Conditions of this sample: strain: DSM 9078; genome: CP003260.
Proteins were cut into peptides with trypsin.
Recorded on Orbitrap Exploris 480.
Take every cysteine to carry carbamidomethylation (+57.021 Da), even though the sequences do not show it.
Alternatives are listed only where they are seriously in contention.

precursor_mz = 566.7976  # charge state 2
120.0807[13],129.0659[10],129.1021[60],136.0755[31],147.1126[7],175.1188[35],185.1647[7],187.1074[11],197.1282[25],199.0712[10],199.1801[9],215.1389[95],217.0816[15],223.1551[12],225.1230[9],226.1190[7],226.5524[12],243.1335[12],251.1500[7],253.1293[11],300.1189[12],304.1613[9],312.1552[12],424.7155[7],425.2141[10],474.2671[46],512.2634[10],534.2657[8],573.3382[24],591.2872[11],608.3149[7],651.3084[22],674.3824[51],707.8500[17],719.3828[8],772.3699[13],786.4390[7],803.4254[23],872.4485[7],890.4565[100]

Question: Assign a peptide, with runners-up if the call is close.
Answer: {"EISETVGIER": "99%"}

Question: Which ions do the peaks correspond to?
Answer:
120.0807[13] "n/a",129.0659[10] "n/a",129.1021[60] "n/a",136.0755[31] "n/a",147.1126[7] "n/a",175.1188[35] "y_1",185.1647[7] "n/a",187.1074[11] "n/a",197.1282[25] "n/a",199.0712[10] "int. SE-H2O",199.1801[9] "n/a",215.1389[95] "a_2",217.0816[15] "int. SE",223.1551[12] "n/a",225.1230[9] "b_2-H2O",226.1190[7] "n/a",226.5524[12] "n/a",243.1335[12] "b_2",251.1500[7] "n/a",253.1293[11] "n/a",300.1189[12] "n/a",304.1613[9] "y_2",312.1552[12] "b_3-H2O",424.7155[7] "n/a",425.2141[10] "n/a",474.2671[46] "y_4",512.2634[10] "n/a",534.2657[8] "n/a",573.3382[24] "y_5",591.2872[11] "n/a",608.3149[7] "n/a",651.3084[22] "n/a",674.3824[51] "y_6",707.8500[17] "n/a",719.3828[8] "n/a",772.3699[13] "n/a",786.4390[7] "n/a",803.4254[23] "y_7",872.4485[7] "y_8-H2O",890.4565[100] "y_8"

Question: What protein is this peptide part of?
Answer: Probable endonuclease 4 (nfo, H9UBC1), residues 205 to 214.